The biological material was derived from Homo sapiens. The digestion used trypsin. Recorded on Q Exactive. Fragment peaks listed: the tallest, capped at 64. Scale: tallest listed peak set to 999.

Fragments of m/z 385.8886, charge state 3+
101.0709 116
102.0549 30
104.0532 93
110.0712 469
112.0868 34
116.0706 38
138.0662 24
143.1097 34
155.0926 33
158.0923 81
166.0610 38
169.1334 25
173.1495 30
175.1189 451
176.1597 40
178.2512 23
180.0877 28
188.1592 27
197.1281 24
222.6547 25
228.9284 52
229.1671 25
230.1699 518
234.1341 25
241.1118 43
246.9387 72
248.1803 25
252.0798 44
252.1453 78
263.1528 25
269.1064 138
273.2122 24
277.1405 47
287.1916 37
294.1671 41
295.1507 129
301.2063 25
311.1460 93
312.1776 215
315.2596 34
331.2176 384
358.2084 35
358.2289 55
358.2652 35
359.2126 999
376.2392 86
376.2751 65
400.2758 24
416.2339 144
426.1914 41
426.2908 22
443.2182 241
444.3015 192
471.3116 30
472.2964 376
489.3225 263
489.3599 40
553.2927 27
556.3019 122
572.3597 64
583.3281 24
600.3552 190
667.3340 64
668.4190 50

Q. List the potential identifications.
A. (+229.16)-EIQLMHR (prob. 98%)

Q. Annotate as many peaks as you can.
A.
| m/z | ion |
|---|---|
| 101.0709 | imm. Q |
| 102.0549 | imm. E |
| 104.0532 | imm. M |
| 110.0712 | imm. H |
| 112.0868 | imm. R-NH3 |
| 158.0923 | y1-NH3 |
| 175.1189 | y1 |
| 230.1699 | whole tag |
| 241.1118 | MH-CO internal |
| 269.1064 | MH internal |
| 294.1671 | y2-H2O |
| 295.1507 | y2-NH3 |
| 312.1776 | y2 |
| 331.2176 | a1 |
| 359.2126 | b1 |
| 426.1914 | y3-NH3 |
| 443.2182 | y3 |
| 444.3015 | a2 |
| 472.2964 | b2 |
| 556.3019 | y4 |
| 572.3597 | a3 |
| 583.3281 | b3-NH3 |
| 600.3552 | b3 |
| 667.3340 | y5-NH3 |

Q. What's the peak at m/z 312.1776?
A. Peak m/z 312.1776 -> y2: the last 2 residues (HR), charge 1+.